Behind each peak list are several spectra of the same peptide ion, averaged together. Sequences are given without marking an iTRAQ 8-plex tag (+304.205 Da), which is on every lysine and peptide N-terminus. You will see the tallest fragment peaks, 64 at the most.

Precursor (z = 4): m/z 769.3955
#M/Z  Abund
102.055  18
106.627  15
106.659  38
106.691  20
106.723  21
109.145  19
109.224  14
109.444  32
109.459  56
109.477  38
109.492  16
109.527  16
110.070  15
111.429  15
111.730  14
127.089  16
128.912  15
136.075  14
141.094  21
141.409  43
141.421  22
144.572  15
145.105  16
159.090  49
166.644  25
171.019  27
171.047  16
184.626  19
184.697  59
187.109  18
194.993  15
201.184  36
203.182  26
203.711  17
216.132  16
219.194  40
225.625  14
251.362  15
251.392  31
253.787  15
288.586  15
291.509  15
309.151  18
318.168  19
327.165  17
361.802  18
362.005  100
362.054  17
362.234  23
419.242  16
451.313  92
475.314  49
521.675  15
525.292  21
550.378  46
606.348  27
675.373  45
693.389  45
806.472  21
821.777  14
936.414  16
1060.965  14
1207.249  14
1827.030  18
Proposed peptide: GLMSIEDDAAPTQSDFIENWVK, 90%
Modified residues: only the fixed ones
Molecular formula: C122[13C]14H212N32[15N]2O44S
Bonds covered: 7 of 21
From protein: Beta carbonic anhydrase 4 (BCA4, Q94CE4)
Protein positions: 177-198
Species: Arabidopsis thaliana
Identified fragments: 102.055 is E immonium, 159.090 is W immonium, 309.151 is int. PTQ-18, 327.165 is int. PTQ, 362.234 is b1, 451.313 is y1, 475.314 is b2, 550.378 is y2, 606.348 is b3, 675.373 is b4-18, 693.389 is b4, 806.472 is b5

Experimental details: The analysed material came from Arabidopsis thaliana. Fragmentation was carried out by HCD.